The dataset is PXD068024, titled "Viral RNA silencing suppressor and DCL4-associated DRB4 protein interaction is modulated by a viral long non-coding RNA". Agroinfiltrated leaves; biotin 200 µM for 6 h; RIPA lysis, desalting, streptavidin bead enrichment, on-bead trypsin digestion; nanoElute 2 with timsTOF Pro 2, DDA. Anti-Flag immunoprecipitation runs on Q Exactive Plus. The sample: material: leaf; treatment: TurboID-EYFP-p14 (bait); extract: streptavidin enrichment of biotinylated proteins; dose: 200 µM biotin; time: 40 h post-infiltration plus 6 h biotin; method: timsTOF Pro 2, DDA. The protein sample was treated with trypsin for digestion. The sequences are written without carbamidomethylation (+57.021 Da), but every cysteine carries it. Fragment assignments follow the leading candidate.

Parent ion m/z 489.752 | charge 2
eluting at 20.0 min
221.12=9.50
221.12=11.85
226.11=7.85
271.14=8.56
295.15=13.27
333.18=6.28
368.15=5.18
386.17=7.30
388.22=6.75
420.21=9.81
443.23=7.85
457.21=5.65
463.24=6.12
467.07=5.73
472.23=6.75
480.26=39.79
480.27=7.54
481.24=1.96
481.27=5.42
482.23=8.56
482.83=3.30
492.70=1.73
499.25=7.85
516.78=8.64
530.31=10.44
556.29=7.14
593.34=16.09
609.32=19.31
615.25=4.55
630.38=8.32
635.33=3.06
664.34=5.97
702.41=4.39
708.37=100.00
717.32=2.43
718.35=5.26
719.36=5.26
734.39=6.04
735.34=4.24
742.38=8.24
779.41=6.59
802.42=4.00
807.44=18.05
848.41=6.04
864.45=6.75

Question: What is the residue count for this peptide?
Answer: 9 residues in total.

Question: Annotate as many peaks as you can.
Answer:
mz,ion
333.18,y3
480.26,y4
593.34,y5
708.37,y6
807.44,y7
271.14,b3
386.17,b4
499.25,b5
463.24,y4-17
368.15,b4-18
482.23,b5-17
481.24,parent-17^2

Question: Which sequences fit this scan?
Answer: GNVDIFTGR
Conf.: 0.99
Other possibilities: none close

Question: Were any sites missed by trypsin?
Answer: No.